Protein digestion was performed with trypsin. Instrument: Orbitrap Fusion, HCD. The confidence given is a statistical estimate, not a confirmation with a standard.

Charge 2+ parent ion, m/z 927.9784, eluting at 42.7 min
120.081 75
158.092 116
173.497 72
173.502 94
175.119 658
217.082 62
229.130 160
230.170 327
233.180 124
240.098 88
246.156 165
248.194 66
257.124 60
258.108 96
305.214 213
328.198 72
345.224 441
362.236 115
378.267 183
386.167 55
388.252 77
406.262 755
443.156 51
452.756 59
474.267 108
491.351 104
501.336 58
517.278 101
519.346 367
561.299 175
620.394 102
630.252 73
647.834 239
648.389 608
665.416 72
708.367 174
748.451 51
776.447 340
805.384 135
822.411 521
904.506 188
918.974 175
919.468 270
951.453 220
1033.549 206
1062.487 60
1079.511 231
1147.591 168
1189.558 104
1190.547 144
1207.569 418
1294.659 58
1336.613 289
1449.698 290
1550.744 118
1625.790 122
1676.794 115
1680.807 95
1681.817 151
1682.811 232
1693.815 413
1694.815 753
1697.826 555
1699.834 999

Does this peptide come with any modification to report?
Yes. Modification entry: a TMTpro tag on the N-terminus.

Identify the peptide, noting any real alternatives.
#1 (tmtpro)-TLEQQENFSEVAR [secure]

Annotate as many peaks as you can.
  120.081 immonium F
  158.092 y1-NH3
  175.119 y1
  217.082 int. SE
  229.130 y2-NH3
  240.098 int. EQ-H2O
  246.156 y2
  257.124 int. QQ
  258.108 int. EQ
  305.214 intact tag
  328.198 y3-NH3
  345.224 y3
  378.267 a1
  386.167 int. EQQ
  406.262 b1
  474.267 y4
  491.351 a2
  501.336 b2-H2O
  519.346 b2
  561.299 y5
  620.394 a3
  648.389 b3
  708.367 y6
  748.451 a4
  776.447 b4
  805.384 y7-NH3
  822.411 y7
  904.506 b5
  918.974 precursor-H2O²⁺
  919.468 precursor-NH3²⁺
  951.453 y8
  1033.549 b6
  1062.487 y9-NH3
  1079.511 y9
  1147.591 b7
  1189.558 y10-H2O
  1190.547 y10-NH3
  1207.569 y10
  1294.659 b8
  1336.613 y11
  1449.698 y12

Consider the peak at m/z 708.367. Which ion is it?
The peak at m/z 708.367 belongs to y6, i.e. the last 6 residues (FSEVAR), charge 1+.

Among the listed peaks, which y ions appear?
y1, y2, y3, y4, y5, y6, y7, y8, y9, y10, y11 and y12.